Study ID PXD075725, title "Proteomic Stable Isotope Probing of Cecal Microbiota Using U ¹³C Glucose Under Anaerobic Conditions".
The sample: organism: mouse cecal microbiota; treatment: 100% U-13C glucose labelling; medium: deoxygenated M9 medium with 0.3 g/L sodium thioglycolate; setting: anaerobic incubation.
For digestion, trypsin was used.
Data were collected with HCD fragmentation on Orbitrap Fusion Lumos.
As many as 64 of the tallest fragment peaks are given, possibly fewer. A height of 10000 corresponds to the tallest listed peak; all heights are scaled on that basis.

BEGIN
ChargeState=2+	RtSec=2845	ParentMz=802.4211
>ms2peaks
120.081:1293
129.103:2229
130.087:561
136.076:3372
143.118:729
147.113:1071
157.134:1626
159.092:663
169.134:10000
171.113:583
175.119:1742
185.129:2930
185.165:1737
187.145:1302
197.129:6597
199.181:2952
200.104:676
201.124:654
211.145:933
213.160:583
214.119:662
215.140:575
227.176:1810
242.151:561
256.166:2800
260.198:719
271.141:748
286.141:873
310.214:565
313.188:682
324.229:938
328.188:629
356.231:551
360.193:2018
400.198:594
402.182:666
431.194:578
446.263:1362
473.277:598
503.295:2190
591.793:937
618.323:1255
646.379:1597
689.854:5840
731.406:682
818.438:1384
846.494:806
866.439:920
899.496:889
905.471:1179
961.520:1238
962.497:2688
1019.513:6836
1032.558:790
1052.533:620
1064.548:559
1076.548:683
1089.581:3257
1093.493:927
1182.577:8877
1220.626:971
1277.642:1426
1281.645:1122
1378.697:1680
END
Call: IAAAGMGADTVSIGEIK [99%]
Modified residues: none | Molecular formula: C68H118N18O24S | Calculated monoisotopic mass: 1602.8287 Da | Precursor error: -0.7 ppm | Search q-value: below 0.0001
What each peak is: 129.103 y_1-H2O; 130.087 y_1-NH3; 147.113 y_1; 157.134 a_2; 185.129 b_2; 256.166 b_3; 260.198 y_2; 446.263 y_4; 646.379 y_6; 846.494 y_8; 961.520 y_9; 1032.558 y_10; 1089.581 y_11; 1220.626 y_12; 1277.642 y_13
Likely co-fragmented peptide: ILPVYGGSSIDSQIR, charge 2, m/z 802.94; its peaks: 175.119 y_1; 227.176 b_2; 324.229 b_3; 503.295 y_4; 618.323 y_5; 731.406 y_6; 818.438 y_7; 905.471 y_8; 962.497 y_9; 1019.513 y_10; 1182.577 y_11; 1281.645 y_12; 1378.697 y_13